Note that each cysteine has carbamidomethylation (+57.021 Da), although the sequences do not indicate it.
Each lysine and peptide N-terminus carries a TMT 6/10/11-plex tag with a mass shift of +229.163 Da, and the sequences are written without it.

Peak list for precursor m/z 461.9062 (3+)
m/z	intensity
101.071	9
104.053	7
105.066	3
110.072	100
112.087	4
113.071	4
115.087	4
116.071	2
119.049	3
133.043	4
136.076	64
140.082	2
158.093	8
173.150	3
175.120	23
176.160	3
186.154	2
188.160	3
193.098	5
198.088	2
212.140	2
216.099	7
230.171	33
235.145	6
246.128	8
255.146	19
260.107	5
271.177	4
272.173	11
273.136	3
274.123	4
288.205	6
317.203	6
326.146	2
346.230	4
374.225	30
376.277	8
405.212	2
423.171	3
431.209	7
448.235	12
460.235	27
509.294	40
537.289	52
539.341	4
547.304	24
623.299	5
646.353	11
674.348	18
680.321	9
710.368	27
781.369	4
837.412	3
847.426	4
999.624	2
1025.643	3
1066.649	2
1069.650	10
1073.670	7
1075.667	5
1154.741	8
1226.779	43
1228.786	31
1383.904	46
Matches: {"SGYHYVCLR": "99%"}
Mods: only the fixed ones
Chemical formula: C59[13C]4H95N16[15N]O16S
Calculated monoisotopic mass: 1382.6968 Da
Intensity explained: 61%
Taxon: Homo sapiens
Neutral mass: 1382.697 Da
Residues whose order the peaks leave open: none
Peak annotations:
110.07,imm. H
112.09,imm. R-NH3
133.04,imm. C(cam)
136.08,imm. Y
158.09,y1-NH3
175.12,y1
230.17,whole tag
246.13,internal CL-CO
260.11,internal VC
271.18,y2-NH3
274.12,internal CL
288.21,y2
317.20,b1
346.23,a2
374.23,b2
423.17,internal YVC
431.21,y3-NH3
448.24,y3
509.29,a3
537.29,b3
547.30,y4
646.35,a4
674.35,b4
710.37,y5
837.41,b5
847.43,y6

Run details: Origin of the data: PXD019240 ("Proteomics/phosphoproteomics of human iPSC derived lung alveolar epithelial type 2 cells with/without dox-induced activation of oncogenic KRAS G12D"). This sample is of Homo sapiens origin. The sample: strain: iPSC line with NKX2-1 GFP and SFTPC tdTomato reporters; material: iPSC-derived alveolar epithelial type 2 cells; genotype: doxycycline-inducible KRAS G12D in AAVS1; extract: whole proteome; tmt mix: doxycycline vs vehicle. The sample was digested using trypsin. The data come from Q Exactive HF-X. Fragment peaks have been charge-reduced to 1+ wherever their charge could be determined.